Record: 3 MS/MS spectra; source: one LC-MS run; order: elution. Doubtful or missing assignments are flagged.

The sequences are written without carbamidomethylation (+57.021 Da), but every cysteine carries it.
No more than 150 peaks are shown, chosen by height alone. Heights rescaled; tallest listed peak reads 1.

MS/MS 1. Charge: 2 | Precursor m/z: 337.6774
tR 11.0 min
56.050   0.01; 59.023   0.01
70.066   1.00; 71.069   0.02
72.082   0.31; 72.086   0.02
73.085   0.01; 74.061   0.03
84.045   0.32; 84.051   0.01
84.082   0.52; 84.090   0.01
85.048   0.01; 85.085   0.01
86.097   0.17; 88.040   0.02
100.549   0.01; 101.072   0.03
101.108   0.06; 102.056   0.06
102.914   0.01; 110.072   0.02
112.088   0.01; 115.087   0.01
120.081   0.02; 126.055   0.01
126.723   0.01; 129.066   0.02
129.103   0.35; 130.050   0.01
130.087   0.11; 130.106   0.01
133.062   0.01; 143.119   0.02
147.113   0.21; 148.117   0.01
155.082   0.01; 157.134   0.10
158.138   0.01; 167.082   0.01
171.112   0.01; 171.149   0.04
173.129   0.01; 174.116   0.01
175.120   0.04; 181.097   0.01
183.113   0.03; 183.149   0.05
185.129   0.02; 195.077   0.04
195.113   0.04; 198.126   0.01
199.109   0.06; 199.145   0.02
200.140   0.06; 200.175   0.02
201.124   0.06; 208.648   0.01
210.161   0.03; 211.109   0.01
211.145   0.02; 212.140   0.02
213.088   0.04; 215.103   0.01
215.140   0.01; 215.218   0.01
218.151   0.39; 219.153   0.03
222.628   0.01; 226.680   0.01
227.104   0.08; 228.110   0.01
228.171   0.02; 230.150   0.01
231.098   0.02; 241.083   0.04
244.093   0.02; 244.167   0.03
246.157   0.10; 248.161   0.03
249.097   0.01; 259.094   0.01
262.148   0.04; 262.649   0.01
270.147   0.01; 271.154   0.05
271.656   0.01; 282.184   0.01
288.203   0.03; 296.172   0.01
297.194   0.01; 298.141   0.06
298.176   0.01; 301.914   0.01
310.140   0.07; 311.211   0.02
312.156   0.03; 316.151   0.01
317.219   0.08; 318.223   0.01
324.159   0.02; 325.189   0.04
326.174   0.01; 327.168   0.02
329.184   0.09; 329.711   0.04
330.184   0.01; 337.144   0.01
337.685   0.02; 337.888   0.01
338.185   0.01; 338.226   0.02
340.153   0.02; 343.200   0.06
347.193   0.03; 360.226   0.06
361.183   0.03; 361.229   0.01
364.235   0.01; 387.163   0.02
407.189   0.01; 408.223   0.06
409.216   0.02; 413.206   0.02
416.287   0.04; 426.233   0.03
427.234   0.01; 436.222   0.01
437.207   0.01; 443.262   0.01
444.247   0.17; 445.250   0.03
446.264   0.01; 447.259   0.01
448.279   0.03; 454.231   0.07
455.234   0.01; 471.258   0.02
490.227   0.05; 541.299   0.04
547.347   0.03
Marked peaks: none made
Best hit: no peptide assigned
Seems to contain ions of: KVDQPPEAK (3+, m/z 337.85): 147.113 (y1), 218.151 (y2), 228.171 (b2), 343.200 (b3), 347.193 (y3), 444.247 (y4), 471.258 (b4), 541.299 (y5)

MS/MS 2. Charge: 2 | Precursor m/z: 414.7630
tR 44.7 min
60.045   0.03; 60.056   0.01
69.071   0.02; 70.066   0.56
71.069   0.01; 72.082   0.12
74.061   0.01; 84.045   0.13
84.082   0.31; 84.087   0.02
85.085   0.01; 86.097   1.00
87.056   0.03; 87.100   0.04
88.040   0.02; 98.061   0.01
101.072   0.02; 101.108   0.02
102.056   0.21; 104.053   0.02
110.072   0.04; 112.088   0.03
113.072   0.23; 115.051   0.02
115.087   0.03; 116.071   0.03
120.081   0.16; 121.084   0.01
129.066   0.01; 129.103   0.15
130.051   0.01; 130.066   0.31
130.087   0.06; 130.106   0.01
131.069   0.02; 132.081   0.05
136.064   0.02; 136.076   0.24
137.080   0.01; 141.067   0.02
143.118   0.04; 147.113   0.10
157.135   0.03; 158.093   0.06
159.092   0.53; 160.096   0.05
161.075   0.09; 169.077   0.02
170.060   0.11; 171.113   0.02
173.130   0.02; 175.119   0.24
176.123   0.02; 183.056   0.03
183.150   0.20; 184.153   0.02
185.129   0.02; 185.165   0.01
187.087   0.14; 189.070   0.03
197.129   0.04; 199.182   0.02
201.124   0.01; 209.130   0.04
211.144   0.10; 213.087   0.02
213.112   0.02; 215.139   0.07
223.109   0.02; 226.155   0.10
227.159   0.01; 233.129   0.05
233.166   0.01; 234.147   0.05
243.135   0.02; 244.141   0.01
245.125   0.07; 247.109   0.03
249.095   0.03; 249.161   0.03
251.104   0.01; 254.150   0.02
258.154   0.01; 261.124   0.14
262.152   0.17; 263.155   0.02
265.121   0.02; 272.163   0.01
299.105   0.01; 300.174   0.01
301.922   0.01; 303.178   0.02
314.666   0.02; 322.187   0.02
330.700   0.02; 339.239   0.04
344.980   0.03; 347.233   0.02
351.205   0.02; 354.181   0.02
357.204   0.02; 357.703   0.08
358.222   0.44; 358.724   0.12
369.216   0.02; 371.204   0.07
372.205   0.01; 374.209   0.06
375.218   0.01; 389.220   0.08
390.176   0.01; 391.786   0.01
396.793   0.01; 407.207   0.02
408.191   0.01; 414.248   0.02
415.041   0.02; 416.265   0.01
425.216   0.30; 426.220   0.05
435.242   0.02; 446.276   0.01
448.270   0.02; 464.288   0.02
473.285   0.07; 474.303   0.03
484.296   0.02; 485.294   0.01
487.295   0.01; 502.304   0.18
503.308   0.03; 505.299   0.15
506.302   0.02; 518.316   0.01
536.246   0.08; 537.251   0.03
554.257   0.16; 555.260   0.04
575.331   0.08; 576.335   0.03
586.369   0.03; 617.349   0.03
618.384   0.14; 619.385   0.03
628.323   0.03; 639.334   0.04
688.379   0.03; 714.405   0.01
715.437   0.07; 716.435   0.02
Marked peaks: 60.045 (immonium S), 70.066 (immonium P), 71.069 (immonium P isotope), 74.061 (immonium T), 84.082 (immonium K-NH3), 85.085 (immonium K-NH3 isotope), 86.097 (immonium L/I), 87.100 (immonium L/I isotope), 101.108 (immonium K), 129.103 (y1-H2O), 130.087 (y1-NH3), 147.113 (y1), 183.150 (a2), 184.153 (a2 isotope), 211.144 (b2), 234.147 (y2), 254.150 (internal LGT-H2O), 272.163 (internal LGT), 347.233 (y3), 358.222 (y7++), 358.724 (y7++ isotope), 369.216 (internal PLGT), 464.288 (b5-H2O), 505.299 (y5), 506.302 (y5 isotope), 618.384 (y6), 619.385 (y6 isotope), 715.437 (y7), 716.435 (y7 isotope)
Best hit: LPLGTLSK, probable

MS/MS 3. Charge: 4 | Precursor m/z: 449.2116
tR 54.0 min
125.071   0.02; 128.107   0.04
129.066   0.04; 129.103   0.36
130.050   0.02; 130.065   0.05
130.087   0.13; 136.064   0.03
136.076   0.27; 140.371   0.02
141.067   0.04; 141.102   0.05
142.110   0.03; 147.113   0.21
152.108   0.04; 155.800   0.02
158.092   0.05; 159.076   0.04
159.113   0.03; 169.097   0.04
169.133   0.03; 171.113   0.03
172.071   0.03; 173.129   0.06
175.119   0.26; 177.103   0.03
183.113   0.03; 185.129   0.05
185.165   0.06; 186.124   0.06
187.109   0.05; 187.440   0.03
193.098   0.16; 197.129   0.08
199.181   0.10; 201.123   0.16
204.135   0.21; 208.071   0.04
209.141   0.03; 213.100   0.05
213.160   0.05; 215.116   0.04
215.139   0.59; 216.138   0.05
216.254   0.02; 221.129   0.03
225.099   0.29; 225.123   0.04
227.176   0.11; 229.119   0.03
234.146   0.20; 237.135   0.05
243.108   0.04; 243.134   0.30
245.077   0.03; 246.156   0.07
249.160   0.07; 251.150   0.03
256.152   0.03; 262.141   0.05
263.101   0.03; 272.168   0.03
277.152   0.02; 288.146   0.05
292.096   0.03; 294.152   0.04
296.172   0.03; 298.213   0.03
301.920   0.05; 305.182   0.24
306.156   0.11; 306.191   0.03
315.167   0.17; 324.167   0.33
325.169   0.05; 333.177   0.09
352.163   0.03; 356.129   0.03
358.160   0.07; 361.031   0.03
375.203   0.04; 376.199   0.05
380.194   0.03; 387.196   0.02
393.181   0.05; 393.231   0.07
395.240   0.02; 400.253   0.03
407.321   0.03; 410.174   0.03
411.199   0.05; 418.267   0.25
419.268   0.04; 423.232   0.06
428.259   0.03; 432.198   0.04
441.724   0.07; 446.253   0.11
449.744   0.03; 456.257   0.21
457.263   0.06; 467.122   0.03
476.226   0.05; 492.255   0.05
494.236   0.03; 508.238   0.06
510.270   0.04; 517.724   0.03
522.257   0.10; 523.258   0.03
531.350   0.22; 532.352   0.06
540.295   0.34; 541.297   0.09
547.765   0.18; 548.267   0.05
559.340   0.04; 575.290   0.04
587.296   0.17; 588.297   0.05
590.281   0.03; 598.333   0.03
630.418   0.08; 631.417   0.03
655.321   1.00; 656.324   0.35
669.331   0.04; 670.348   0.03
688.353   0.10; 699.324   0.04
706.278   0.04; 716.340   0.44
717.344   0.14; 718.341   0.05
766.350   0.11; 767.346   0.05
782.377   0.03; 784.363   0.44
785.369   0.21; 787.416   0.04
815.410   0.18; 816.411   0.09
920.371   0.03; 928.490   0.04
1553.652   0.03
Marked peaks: none made
Best hit: no confident match
Seems to contain ions of: VRAEMEVLLASK (3+, m/z 449.26): 147.113 (y1), 234.146 (y2), 305.182 (y3), 418.267 (y4), 456.257 (b4), 531.350 (y5), 587.296 (b5), 630.418 (y6), 716.340 (b6), 815.410 (b7), 928.490 (b8)

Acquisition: Sample species: Homo sapiens. Urea denaturation and sonication, DTT reduction, iodoacetamide alkylation, LysC/trypsin overnight digestion, C18 StageTip cleanup; label-free LC-MS/MS on Orbitrap instruments. Recorded for this sample: treatment: vehicle (DMSO); time: 7 h; method: label-free. Protease: trypsin. Which fragmentation method? HCD.